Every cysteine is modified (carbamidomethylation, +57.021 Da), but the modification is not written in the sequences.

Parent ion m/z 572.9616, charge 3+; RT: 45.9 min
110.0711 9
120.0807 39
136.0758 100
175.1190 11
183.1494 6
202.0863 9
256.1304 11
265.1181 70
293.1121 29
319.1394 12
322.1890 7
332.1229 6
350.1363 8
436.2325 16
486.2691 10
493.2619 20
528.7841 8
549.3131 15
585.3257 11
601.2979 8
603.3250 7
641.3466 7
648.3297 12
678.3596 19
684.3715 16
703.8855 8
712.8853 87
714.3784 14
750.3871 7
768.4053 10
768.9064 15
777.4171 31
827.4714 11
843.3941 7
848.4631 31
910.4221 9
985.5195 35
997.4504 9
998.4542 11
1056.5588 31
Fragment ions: [(175.1190, "y1"), (436.2325, "y4"), (549.3131, "y5"), (678.3596, "y6"), (777.4171, "y7"), (848.4631, "y8"), (985.5195, "y9"), (493.2619, "y9²⁺"), (1056.5588, "y10"), (528.7841, "y10²⁺"), (585.3257, "y11²⁺"), (684.3715, "y13²⁺"), (712.8853, "y14²⁺"), (293.1121, "b2"), (350.1363, "b3"), (703.8855, "y14-H2O²⁺"), (768.4053, "y15-H2O²⁺"), (332.1229, "b3-H2O"), (265.1181, "a2"), (256.1304, "int(GPT)"), (322.1890, "int(LAH)"), (110.0711, "imm H"), (120.0807, "imm F"), (136.0758, "imm Y"), (768.9064, "y15-H2O²⁺+i")]
Sequence: YEGPTLAHAVELFGGR
Assignment confidence: 0.99
Other candidates: n/a
Backbone bonds with an ion: 11 of 15

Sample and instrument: Experimental condition: run type: standard. These are HCD spectra. Sample: chemically synthesised peptides.